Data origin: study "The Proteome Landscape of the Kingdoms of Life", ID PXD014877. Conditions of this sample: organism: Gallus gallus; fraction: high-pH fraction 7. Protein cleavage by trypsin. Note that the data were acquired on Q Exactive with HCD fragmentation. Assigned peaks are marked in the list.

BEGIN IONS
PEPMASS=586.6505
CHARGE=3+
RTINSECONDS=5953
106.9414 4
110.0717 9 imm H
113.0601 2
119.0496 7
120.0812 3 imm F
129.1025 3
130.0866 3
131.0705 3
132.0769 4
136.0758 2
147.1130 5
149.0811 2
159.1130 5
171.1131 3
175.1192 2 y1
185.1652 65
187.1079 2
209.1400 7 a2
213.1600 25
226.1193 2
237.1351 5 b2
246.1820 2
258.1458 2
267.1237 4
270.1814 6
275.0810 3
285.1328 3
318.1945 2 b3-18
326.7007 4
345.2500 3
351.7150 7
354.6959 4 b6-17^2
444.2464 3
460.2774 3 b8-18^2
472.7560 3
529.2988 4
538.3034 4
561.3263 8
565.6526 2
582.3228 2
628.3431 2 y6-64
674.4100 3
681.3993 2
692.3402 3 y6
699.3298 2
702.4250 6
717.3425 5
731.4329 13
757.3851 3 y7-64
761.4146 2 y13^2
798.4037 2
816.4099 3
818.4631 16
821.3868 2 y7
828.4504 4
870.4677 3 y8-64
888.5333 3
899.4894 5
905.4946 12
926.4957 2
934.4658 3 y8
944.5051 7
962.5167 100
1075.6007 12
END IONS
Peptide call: HVVFGK(cam)VLEGM(ox)DVVR (confidence 35%); else anything else (confidence 65%)
Precursor neutral mass: 1756.930 Da